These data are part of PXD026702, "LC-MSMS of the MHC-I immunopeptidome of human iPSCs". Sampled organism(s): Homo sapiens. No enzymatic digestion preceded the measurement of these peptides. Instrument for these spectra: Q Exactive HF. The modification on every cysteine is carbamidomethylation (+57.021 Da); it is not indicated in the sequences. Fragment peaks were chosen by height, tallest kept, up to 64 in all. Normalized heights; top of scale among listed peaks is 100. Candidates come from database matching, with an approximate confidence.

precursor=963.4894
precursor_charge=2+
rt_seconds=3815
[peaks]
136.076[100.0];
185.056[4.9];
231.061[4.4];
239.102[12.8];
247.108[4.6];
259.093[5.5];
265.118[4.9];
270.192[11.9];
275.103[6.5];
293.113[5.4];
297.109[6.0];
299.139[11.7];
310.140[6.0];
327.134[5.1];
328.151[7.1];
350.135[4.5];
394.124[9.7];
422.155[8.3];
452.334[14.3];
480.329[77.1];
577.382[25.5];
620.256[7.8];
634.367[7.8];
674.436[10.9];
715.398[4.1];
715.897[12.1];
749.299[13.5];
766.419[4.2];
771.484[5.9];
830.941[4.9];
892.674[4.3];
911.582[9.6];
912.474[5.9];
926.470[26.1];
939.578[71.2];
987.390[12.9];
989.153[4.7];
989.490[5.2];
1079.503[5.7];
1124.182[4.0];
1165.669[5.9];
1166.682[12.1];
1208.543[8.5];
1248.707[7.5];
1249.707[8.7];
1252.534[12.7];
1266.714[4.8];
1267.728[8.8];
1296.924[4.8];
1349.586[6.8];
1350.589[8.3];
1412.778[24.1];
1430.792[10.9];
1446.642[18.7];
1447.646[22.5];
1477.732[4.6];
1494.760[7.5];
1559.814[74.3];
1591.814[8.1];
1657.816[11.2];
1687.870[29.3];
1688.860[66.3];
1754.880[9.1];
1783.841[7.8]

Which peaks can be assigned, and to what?
y2	239.102
y8	987.390
y11	1252.534
y12	1349.586
y13	1446.642
b2	270.192
b4	480.329
b5	577.382
b6	674.436
b7	771.484
b9	939.578
b11	1165.669
b12	1266.714
b13++	715.398
b15	1687.870
y3-H2O	350.135
b12-H2O	1248.707
b12-NH3	1249.707
a4	452.334
a9	911.582
int TY-H2O	247.108
int EE	259.093
int TY	265.118
int YE-H2O	275.103
int YE	293.113
int PET-H2O	310.140
int PET	328.151
int YEE	422.155
int PETYE	620.256
int PETYEE	749.299
imm Y	136.076
y12 M+1	1350.589
y13 M+1	1447.646

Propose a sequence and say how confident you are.
1. RIPLPPPPAPETYEEYG - 99%

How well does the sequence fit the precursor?
The deviation from the calculated m/z of 963.4858 is +3.7 ppm.

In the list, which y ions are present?
y2, y8, y11, y12 and y13.

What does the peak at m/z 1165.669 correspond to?
m/z 1165.669 represents b11, namely the first 11 residues (RIPLPPPPAPE), charge 1+.

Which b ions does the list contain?
b2, b4, b5, b6, b7, b9, b11, b12, b13 and b15.